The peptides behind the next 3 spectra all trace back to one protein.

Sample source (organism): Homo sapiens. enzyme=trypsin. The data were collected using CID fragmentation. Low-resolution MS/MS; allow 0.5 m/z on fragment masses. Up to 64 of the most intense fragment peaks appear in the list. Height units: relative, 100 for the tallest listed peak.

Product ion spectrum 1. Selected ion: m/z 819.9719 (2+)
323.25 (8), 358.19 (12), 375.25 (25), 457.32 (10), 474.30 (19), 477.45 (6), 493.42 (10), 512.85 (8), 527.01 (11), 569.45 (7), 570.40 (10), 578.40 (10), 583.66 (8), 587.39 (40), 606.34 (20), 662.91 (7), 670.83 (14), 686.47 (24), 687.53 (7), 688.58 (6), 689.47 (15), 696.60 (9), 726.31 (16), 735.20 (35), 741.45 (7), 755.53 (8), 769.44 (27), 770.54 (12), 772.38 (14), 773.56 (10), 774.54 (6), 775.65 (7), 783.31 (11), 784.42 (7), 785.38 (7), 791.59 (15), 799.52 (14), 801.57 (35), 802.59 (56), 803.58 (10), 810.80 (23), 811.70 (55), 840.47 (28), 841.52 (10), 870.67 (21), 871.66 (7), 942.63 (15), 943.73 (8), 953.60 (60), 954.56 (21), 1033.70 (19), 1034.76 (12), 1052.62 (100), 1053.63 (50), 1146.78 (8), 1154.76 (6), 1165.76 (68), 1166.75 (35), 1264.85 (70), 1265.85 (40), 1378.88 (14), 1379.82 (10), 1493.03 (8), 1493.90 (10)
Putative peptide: GLQH[Carbamidomethyl]LYALVLVNNK
Probability: 90%
Explained peaks:
323.25 8 unknown
358.19 12 y3-NH3
375.25 25 y3
457.32 10 y4-NH3
474.30 19 y4
477.45 6 b8^2
493.42 10 b4
512.85 8 unknown
527.01 11 b9^2
569.45 7 y5-H2O
570.40 10 y5-NH3
578.40 10 a5
583.66 8 unknown
587.39 40 y5
606.34 20 b5
662.91 7 unknown
670.83 14 y11^2
686.47 24 y6
687.53 7 y6 13C
688.58 6 unknown
689.47 15 unknown
696.60 9 unknown
726.31 16 unknown
735.20 35 y12^2
741.45 7 a6
755.53 8 unknown
769.44 27 b6
770.54 12 b6 13C
772.38 14 unknown
773.56 10 unknown
774.54 6 unknown
775.65 7 unknown
783.31 11 unknown
784.42 7 unknown
785.38 7 unknown
791.59 15 y13^2
799.52 14 y7
801.57 35 unknown
802.59 56 unknown
803.58 10 unknown
810.80 23 unknown
811.70 55 unknown
840.47 28 b7
841.52 10 b7 13C
870.67 21 y8
871.66 7 y8 13C
942.63 15 unknown
943.73 8 unknown
953.60 60 b8
954.56 21 b8 13C
1033.70 19 y9
1034.76 12 y9 13C
1052.62 100 b9
1053.63 50 b9 13C
1146.78 8 y10
1154.76 6 unknown
1165.76 68 b10
1166.75 35 b10 13C
1264.85 70 b11
1265.85 40 b11 13C
1378.88 14 b12
1379.82 10 b12 13C
1493.03 8 unknown
1493.90 10 unknown

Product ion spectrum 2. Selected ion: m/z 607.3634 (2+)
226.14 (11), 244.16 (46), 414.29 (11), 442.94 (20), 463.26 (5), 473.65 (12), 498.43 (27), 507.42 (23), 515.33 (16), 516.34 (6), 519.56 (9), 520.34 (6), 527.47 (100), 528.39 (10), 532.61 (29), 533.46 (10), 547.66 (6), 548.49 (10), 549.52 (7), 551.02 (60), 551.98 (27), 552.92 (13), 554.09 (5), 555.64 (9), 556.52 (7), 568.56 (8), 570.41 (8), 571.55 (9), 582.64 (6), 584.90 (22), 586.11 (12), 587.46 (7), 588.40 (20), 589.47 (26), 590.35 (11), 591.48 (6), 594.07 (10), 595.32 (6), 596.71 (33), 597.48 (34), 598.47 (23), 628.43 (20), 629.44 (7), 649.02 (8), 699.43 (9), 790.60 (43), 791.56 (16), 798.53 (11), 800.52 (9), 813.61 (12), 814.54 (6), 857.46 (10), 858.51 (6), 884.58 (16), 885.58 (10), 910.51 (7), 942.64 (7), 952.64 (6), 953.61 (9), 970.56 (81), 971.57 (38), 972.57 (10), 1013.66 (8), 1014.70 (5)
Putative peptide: ISEAK[Carbamidomethyl]LTGIPK
Probability: 90%
Explained peaks:
226.14 11 y2-H2O
244.16 46 y2
414.29 11 y4
442.94 20 y8^2
463.26 5 unknown
473.65 12 unknown
498.43 27 unknown
507.42 23 y9^2
515.33 16 y5
516.34 6 y5 13C
519.56 9 unknown
520.34 6 unknown
527.47 100 unknown
528.39 10 unknown
532.61 29 unknown
533.46 10 unknown
547.66 6 unknown
548.49 10 unknown
549.52 7 unknown
551.02 60 y10^2
551.98 27 unknown
552.92 13 unknown
554.09 5 unknown
555.64 9 unknown
556.52 7 unknown
568.56 8 unknown
570.41 8 unknown
571.55 9 unknown
582.64 6 unknown
584.90 22 unknown
586.11 12 unknown
587.46 7 unknown
588.40 20 unknown
589.47 26 unknown
590.35 11 unknown
591.48 6 unknown
594.07 10 unknown
595.32 6 unknown
596.71 33 unknown
597.48 34 unknown
598.47 23 unknown
628.43 20 y6
629.44 7 y6 13C
649.02 8 unknown
699.43 9 b6
790.60 43 unknown
791.56 16 unknown
798.53 11 unknown
800.52 9 b7
813.61 12 y7
814.54 6 y7 13C
857.46 10 b8
858.51 6 b8 13C
884.58 16 y8
885.58 10 y8 13C
910.51 7 unknown
942.64 7 a9
952.64 6 b9-H2O
953.61 9 b9-NH3
970.56 81 b9
971.57 38 b9 13C
972.57 10 unknown
1013.66 8 y9
1014.70 5 y9 13C

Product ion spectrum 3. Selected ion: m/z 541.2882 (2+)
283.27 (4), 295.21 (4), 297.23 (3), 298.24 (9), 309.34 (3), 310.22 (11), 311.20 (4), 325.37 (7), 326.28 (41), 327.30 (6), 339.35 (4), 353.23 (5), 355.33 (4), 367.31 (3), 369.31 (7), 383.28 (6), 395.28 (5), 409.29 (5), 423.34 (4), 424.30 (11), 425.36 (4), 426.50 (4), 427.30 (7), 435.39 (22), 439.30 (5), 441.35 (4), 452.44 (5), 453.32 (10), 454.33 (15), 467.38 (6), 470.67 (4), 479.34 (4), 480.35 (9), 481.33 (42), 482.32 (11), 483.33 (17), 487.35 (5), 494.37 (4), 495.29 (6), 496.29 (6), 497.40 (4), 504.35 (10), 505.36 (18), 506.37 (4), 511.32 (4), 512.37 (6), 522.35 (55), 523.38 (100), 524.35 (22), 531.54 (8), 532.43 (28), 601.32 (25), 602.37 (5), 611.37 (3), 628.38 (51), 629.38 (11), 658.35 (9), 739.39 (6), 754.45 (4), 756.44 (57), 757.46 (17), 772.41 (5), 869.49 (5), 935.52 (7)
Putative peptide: [Formyl]-LAIQFGNYK
Probability: 90%
Explained peaks:
283.27 4 unknown
295.21 4 unknown
297.23 3 unknown
298.24 9 a3
309.34 3 unknown
310.22 11 y2
311.20 4 unknown
325.37 7 unknown
326.28 41 b3
327.30 6 unknown
339.35 4 unknown
353.23 5 unknown
355.33 4 unknown
367.31 3 unknown
369.31 7 unknown
383.28 6 unknown
395.28 5 unknown
409.29 5 unknown
423.34 4 unknown
424.30 11 y3
425.36 4 y3 13C
426.50 4 unknown
427.30 7 unknown
435.39 22 y7^2
439.30 5 unknown
441.35 4 unknown
452.44 5 unknown
453.32 10 unknown
454.33 15 b4
467.38 6 unknown
470.67 4 unknown
479.34 4 unknown
480.35 9 unknown
481.33 42 y4
482.32 11 y4 13C
483.33 17 unknown
487.35 5 unknown
494.37 4 unknown
495.29 6 unknown
496.29 6 unknown
497.40 4 unknown
504.35 10 unknown
505.36 18 unknown
506.37 4 unknown
511.32 4 unknown
512.37 6 unknown
522.35 55 unknown
523.38 100 unknown
524.35 22 unknown
531.54 8 unknown
532.43 28 prec-H2O^2
601.32 25 b5
602.37 5 b5 13C
611.37 3 y5-NH3
628.38 51 y5
629.38 11 y5 13C
658.35 9 b6
739.39 6 y6-NH3
754.45 4 b7-H2O
756.44 57 y6
757.46 17 y6 13C
772.41 5 b7
869.49 5 y7
935.52 7 b8

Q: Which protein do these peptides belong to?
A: Biglycan (BGN, P21810).

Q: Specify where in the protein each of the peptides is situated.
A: GLQHLYALVLVNNK (112-125), ISEAKLTGIPK (215-225), LAIQFGNYK (359-367).

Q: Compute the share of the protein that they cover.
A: 9%, that is 34 of 368 residues.